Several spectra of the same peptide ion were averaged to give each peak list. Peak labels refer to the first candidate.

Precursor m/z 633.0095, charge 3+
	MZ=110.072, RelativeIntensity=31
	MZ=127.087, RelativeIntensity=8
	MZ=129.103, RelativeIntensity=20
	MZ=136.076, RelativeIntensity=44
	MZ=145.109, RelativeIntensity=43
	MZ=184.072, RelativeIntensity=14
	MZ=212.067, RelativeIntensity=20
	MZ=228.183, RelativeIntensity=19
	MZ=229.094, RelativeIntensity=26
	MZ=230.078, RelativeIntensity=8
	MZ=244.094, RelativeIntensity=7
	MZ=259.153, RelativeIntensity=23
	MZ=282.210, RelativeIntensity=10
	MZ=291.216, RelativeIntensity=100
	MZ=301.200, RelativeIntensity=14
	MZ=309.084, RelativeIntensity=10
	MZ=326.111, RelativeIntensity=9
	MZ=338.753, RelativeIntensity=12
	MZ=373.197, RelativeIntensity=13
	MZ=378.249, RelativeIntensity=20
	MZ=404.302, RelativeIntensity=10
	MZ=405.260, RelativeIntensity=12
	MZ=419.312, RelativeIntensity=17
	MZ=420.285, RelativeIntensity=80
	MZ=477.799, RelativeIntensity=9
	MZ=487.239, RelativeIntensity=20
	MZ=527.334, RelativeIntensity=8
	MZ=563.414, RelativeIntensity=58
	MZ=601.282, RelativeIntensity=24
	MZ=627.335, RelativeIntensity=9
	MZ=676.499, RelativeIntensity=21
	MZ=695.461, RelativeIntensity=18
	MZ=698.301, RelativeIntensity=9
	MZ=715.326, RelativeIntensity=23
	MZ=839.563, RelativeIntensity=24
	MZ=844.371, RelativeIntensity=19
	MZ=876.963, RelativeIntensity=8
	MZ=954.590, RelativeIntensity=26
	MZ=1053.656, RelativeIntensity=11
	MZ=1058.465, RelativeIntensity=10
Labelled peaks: 291.216 is y1 +K(+144.10), 563.414 is y2 +K(+144.10), 282.210 is y2 2+, 676.499 is y3 +I, 338.753 is y3 2+, 839.563 is y4 +Y, 420.285 is y4 2+, 954.590 is y5 +D, 477.799 is y5 2+, 1053.656 is y6 +V, 527.334 is y6 2+, 259.153 is b1 +(+144.10)-N, 373.197 is b2 +N, 487.239 is b3 +N, 601.282 is b4 +N, 715.326 is b5 +N, 844.371 is b6 +E, 1058.465 is b8 +VD, 698.301 is b5-NH3, 627.335 is p-NH3 3+, 229.094 is int(NN), 244.094 is int(NE), 136.076 is imm(Y), 145.109 is intact tag
Ranked matches: {"(+144.10)-NNNNNEVDYIK(+144.10)K(+144.10)": "very high"}
Intensity explained: 73%; Cleavages seen: 11 of 11; Order not shown by the fragments: none

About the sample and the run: Taxonomy: Plasmodium falciparum. Which fragmentation method? HCD.